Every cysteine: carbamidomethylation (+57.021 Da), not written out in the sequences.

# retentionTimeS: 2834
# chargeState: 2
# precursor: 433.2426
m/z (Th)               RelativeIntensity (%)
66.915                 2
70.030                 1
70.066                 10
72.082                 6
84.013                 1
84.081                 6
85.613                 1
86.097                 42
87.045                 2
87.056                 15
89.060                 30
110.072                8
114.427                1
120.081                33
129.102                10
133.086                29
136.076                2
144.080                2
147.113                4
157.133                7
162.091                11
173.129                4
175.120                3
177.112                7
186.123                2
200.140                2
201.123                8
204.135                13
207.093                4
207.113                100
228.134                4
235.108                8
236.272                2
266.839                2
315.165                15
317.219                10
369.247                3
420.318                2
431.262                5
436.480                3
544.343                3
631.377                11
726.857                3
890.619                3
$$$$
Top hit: SFSLNLGK
Match confidence: 0.99
Precursor error: +0.1 ppm | Intensity explained: 67% | Observed mass: 864.471 Da
What each peak is:
- 207.113: a2
- 86.097: Imm-L/I
- 120.081: Imm-F
- 315.165: internal-SLN
- 87.056: Imm-N
- 204.135: y2
- 631.377: y6
- 129.102: y1-H2O
- 317.219: y3
- 235.108: b2
- 201.123: internal-SL
- 84.081: Imm-K-NH3
- 431.262: y4
- 228.134: internal-LN
- 147.113: y1
- 173.129: internal-SL-CO
- 544.343: y5
- 186.123: y2-H2O
- 200.140: internal-LN-CO

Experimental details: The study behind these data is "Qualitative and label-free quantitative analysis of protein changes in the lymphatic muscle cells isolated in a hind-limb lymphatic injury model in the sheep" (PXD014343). In terms of species, the sample is from Ovis aries. Experimental condition: material: primary lymphatic muscle cells (cultured); medium: DMEM high glucose with 10% fetal bovine serum; pooling: cells pooled from three sheep by leg of origin. The peptides result from digestion with trypsin. Spectra were acquired on Q Exactive.